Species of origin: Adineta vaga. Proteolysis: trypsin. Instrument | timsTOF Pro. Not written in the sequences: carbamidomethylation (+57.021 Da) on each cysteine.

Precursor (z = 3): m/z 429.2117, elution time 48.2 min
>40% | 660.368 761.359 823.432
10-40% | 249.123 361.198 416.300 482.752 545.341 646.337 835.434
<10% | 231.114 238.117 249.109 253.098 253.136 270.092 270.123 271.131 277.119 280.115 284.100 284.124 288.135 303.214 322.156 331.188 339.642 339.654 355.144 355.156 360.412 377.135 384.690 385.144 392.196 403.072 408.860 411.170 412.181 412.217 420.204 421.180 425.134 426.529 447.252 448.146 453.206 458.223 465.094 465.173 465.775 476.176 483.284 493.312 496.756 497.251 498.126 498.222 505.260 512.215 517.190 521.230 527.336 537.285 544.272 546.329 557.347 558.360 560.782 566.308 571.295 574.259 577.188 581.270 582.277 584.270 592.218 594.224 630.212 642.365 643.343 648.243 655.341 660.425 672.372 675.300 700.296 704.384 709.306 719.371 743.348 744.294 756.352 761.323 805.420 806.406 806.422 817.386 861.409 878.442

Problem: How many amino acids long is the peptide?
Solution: 9 residues long.

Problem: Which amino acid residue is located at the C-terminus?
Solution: R, arginine.

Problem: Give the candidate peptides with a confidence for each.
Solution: FEWYDEIKR (confidence 99%)

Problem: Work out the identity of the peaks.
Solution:
- y5, 660.368
- y6, 823.432
- y4, 545.341
- y3, 416.300
- a2, 249.123
- y2, 303.214
- y5-NH3, 643.343
- y6-NH3, 806.406
- y7++, 505.260
- b2, 277.119
- EWYD internal, 594.224
- y4-H2O, 527.336
- y6++, 412.217
- y6-H2O, 805.420

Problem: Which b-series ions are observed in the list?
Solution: b2.

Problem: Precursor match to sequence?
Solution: Calc. m/z 429.2119, error -0.5 ppm.

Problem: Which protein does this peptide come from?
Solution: Cell growth-regulating nucleolar protein (EDS130_LOCUS2184, A0A814DP75, Adineta ricciae), residues 212 to 220 (other genes whose proteins hold it: 8).